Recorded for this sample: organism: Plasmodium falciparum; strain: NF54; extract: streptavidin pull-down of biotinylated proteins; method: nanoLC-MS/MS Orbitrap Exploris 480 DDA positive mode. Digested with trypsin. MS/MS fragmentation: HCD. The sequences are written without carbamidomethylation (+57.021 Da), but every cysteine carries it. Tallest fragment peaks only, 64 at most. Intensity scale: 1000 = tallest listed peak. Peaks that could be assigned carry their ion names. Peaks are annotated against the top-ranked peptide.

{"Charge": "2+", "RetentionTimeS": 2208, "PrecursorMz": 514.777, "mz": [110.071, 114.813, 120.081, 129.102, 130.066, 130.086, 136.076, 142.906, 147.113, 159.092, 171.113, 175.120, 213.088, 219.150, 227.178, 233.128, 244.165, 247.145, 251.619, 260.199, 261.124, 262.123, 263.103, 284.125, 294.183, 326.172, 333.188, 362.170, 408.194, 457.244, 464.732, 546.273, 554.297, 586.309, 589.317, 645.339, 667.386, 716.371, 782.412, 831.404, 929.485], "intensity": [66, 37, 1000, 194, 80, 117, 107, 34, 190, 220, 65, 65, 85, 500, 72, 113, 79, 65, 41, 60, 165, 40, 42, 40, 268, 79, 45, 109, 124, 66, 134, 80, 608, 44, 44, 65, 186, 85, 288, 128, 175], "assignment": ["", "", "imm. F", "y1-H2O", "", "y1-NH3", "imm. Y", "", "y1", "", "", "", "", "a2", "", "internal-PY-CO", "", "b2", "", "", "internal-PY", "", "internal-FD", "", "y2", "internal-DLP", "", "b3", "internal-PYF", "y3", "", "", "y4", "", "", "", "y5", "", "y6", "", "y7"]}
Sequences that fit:
* VFDLPYFK, 99%
Monoisotopic mass: 1027.5379 Da | Share of listed intensity explained: 73% | Neutral mass: 1027.539 Da | Stretches of unproven order: none